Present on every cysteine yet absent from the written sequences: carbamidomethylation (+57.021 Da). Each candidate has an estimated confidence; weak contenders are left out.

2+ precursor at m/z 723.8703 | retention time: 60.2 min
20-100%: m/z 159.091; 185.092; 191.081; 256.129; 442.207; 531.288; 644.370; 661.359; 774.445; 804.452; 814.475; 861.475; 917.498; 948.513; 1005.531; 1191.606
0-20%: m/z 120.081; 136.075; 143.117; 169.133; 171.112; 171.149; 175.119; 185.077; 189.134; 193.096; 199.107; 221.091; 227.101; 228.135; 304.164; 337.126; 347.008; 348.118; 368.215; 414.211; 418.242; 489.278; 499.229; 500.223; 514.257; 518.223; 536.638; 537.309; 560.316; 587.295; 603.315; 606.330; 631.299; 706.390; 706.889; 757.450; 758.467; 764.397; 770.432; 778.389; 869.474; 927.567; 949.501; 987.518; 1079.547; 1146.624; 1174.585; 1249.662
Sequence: [+42.0106]-AAAWGSSLTAATQR[+14.0157]
Assignment confidence: 99%
Alternative assignments: nothing close
Modifications: acetylation on the N-terminus and methylation on R14 | Elemental formula: C62H99N19O21 | Precursor mass error: -0.2 ppm | Explained intensity: 49% | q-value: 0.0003 | Organism: Homo sapiens | Neutral mass: 1445.726 Da | Residues the ladder does not order: A1-A2, T12-Q13
Ion assignments:
  1005.531 y10
  256.129 b3
  185.092 b2
  661.359 y6
  159.091 imm(W)
  948.513 y9
  1191.606 y11
  861.475 y8
  442.207 b4
  774.445 y7
  560.316 y5
  499.229 b5
  489.278 y4
  987.518 y10-H2O
  418.242 y3
  228.135 a3
  1174.585 y11-NH3
  189.134 y1
  414.211 a4

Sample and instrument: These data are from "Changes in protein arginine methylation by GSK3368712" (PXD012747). The sample was obtained from Homo sapiens. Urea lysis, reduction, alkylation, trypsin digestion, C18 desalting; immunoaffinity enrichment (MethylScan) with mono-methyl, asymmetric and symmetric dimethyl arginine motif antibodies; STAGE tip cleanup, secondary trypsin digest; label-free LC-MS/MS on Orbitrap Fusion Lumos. Cleavage enzyme: trypsin. The spectra were recorded with HCD fragmentation.